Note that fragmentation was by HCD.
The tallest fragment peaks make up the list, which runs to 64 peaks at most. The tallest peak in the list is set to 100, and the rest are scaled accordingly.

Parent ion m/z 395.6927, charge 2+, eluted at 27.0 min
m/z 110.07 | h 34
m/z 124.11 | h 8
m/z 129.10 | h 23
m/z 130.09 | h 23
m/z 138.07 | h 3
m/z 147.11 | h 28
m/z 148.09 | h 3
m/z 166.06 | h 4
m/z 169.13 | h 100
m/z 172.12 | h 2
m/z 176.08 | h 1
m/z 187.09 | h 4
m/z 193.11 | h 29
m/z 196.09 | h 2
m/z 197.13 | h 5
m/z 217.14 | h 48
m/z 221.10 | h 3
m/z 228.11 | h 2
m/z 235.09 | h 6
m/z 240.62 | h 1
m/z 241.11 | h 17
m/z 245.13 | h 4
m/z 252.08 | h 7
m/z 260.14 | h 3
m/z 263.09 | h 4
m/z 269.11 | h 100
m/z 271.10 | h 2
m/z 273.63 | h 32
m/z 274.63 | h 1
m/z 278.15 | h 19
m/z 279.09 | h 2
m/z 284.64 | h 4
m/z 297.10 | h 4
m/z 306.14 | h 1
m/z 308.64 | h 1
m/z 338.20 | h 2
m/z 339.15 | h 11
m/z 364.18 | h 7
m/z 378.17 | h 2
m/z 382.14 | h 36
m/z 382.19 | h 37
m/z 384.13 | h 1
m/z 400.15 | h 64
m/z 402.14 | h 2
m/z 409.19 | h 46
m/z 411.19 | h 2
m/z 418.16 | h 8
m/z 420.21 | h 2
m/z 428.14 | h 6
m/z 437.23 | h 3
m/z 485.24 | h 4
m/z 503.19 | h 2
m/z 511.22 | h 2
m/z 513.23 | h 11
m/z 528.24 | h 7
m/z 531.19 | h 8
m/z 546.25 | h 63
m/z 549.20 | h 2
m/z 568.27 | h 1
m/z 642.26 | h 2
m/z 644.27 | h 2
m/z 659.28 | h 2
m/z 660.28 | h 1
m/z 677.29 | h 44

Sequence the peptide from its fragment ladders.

The precursor's neutral mass is 789.371 Da, given m/z 395.6927 and charge 2+.

Starting from water plus a proton (19.018), the y series reads from the C-terminus:
y1 147.11: +128.09 = K
y2 278.15: +131.04 = M
y3 409.19: +131.04 = M
y4 546.25: +137.06 = H
y5 677.29: +131.04 = M
The gap from the last y ion to the whole peptide (MH+) is 113.09, which corresponds to L/I

From a start of one proton (1.007), the b ions read from the N-terminal end:
b2 245.13: +244.12 = perhaps F + P, or L/I + M (order unknown)
b3 382.19: +137.06 = H
b4 513.23: +131.04 = M
b5 644.27: +131.04 = M
The gap from the last b ion to the whole peptide (MH+, less water) is 128.10, which corresponds to K

The spectrum is assigned to LMHMMK, calculated mass 789.370 Da. Note that the steps do not separate L from I.

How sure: 99%
Assignments: 110.07 (immonium H), 129.10 (y1-H2O), 130.09 (y1-NH3), 147.11 (y1), 217.14 (a2), 235.09 (int(MM-CO)), 241.11 (int(MH-CO)), 245.13 (b2), 260.14 (y2-H2O), 263.09 (int(MM)), 269.11 (int(MH)), 273.63 (y4^2), 278.15 (y2), 339.15 (y5^2), 364.18 (b3-H2O), 382.19 (b3), 400.15 (int(MHM)), 409.19 (y3), 485.24 (a4), 513.23 (b4), 528.24 (y4-H2O), 531.19 (int(MHMM)), 546.25 (y4), 644.27 (b5), 677.29 (y5)